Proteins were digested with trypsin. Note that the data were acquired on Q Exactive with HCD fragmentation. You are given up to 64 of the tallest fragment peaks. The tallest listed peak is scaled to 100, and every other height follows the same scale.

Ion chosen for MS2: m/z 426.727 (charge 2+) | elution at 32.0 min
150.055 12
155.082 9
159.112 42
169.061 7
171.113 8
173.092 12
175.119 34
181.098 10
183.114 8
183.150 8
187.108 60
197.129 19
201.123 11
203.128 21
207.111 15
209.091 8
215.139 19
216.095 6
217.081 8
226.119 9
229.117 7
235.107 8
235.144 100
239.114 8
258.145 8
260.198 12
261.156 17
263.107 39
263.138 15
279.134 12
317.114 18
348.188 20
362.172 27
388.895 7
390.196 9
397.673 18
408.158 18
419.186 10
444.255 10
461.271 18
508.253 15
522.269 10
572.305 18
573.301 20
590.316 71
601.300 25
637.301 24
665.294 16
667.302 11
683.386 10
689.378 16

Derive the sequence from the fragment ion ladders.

For the precursor at m/z 426.727 in charge state 2+, the neutral mass is 851.439 Da.

y ladder from the C-terminus, baseline water + proton = 19.018:
y2 261.156: +242.138 = a mass that would fit E + L/I, or K + N
y3 348.188: +87.032 = S
y4 461.271: +113.083 = L/I
y5 590.316: +129.045 = E
y6 689.378: +99.062 = V
Last y ion to whole peptide (MH+): 163.07 = Y

That gives YVELS[gap 242.138]; these steps do not settle the rest. Each L may be isoleucine.

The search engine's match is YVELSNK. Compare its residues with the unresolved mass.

NK weighs 242.138, for the gap of 242.138.
Whole peptide: calculated 851.439 Da, measured 851.439.

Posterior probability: 99%
Annotation: 261.156 = y2, 348.188 = y3, 461.271 = y4, 590.316 = y5, 689.378 = y6, 263.138 = b2, 572.305 = y5-H2O, 235.144 = a2